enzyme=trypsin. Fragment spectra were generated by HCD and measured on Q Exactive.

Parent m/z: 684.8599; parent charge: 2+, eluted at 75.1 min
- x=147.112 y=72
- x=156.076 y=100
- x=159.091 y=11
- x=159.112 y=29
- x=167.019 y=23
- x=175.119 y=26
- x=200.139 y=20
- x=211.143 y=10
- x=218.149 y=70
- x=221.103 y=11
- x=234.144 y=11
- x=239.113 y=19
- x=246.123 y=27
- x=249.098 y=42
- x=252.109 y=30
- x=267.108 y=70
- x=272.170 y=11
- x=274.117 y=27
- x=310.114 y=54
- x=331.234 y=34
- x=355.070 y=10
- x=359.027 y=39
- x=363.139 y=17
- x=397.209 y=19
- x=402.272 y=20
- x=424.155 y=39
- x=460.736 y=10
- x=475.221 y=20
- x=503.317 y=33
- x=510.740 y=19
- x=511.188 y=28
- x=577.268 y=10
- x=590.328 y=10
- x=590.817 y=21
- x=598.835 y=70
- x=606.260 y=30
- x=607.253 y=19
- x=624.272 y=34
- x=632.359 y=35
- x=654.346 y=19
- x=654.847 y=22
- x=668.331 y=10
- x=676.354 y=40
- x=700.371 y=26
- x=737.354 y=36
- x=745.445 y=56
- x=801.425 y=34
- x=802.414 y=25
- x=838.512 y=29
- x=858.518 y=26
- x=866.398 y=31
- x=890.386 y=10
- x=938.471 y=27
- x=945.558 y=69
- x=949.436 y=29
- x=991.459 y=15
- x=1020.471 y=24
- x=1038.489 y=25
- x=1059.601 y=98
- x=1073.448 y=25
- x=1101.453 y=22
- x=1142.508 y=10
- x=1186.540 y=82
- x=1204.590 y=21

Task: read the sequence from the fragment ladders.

Precursor m/z = 684.8599, charge = 2+, neutral mass = 1367.705 Da.

y series read C-terminus first; origin at water plus a proton (19.018):
y1 147.112: +128.094 = K
y2 218.149: +71.037 = A
y3 331.234: +113.085 = L/I
y4 402.272: +71.038 = A
y5 503.317: +101.045 = T
y6 632.359: +129.042 = E
y7 745.445: +113.086 = L/I
y9 945.558: +200.113 = a mass that would fit L/I + S, or T + V
y10 1059.601: +114.043 = N
From the final y ion to the full peptide (MH+): 309.11 = an unassigned stretch

The b ions, taken from the N-terminus, build up from a proton (1.007):
b(n) 310.114: +309.107 = an unassigned stretch
b(n) 424.155: +114.041 = N
b(n) 511.188: +87.033 = S
b(n) 624.272: +113.084 = L/I
b(n) 737.354: +113.082 = L/I
b(n) 866.398: +129.044 = E
b(n) 1038.489: +172.091 = a mass that would fit A + T
Between the last b ion and the whole peptide (MH+ - H2O): 312.21 = a mass that would fit R + R

Partial sequence: <309.107>NSLLETALAK. Leu and Ile weigh the same, so both are written L.

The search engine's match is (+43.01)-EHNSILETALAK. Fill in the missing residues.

- (+43.01)-EH: calculated 309.107, observed 309.107
Its calculated mass is 1367.704 Da, and the precursor gives 1367.705.

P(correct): 85%
Ions assigned:
| m/z | ion |
|---|---|
| 147.11 | y1 |
| 200.14 | y2-H2O |
| 218.15 | y2 |
| 252.11 | int. HN |
| 310.11 | b2 |
| 331.23 | y3 |
| 402.27 | y4 |
| 424.16 | b3 |
| 475.22 | b8-H2O 2+ |
| 503.32 | y5 |
| 510.74 | b9-H2O 2+ |
| 511.19 | b4 |
| 598.84 | y11 2+ |
| 606.26 | b5-H2O |
| 624.27 | b5 |
| 632.36 | y6 |
| 737.35 | b6 |
| 745.45 | y7 |
| 866.40 | b7 |
| 945.56 | y9 |
| 949.44 | b8-H2O |
| 1020.47 | b9-H2O |
| 1038.49 | b9 |
| 1059.60 | y10 |
| 1204.59 | b11-H2O |